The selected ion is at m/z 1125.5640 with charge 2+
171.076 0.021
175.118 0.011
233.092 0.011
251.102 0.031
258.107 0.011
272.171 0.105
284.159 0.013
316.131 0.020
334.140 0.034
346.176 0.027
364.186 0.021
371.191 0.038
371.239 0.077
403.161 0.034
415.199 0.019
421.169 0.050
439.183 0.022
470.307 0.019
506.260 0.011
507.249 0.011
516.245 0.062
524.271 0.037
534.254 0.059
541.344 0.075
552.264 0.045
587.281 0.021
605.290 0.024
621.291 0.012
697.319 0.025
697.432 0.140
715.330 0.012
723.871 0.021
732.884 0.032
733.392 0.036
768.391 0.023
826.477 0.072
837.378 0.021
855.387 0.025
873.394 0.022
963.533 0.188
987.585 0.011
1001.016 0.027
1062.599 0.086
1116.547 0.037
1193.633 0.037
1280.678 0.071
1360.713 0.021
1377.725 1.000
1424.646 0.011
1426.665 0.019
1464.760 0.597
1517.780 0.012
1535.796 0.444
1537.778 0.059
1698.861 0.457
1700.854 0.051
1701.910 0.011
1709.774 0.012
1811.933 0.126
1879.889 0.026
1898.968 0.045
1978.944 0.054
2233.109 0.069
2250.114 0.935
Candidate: YSTSLYASPSMVHEGVAVVPR
ID confidence: 0.99
Chemical formula: C100H156N26O31S | Explained intensity: 91% | Backbone bonds with an ion: 18 of 20 | Order not fixed by the main ion series: Y1-S2, G15-V16
Explained peaks:
175.118	y1
233.092	b2-H2O
251.102	b2
272.171	y2
316.131	int. PSM
334.140	b3-H2O
346.176	int. SLY-H2O
364.186	int. SLY
371.239	y3
403.161	int. SPSM
415.199	int. PSMV
421.169	b4-H2O
439.183	b4
470.307	y4
524.271	a5
534.254	b5-H2O
541.344	y5
552.264	b5
697.319	b6-H2O
697.432	y7
715.330	b6
723.871	y14-H2O++
732.884	y14++
733.392	y14++ 13C
768.391	y15++
826.477	y8
855.387	b16++
873.394	b8
963.533	y9
1062.599	y10
1116.547	prec-H2O++
1193.633	y11
1280.678	y12
1360.713	y13-NH3
1377.725	y13
1424.646	b13
1464.760	y14
1517.780	y15-H2O
1535.796	y15
1698.861	y16
1709.774	b16
1811.933	y17
1879.889	b18
1898.968	y18
1978.944	b19
2250.114	prec

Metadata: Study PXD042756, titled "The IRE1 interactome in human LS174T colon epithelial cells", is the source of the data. The sample was taken from Homo sapiens. Protease: trypsin. Instrument = Q Exactive. The peak lists were processed by MaxQuant, which moves fragments of known charge to their 1+ m/z.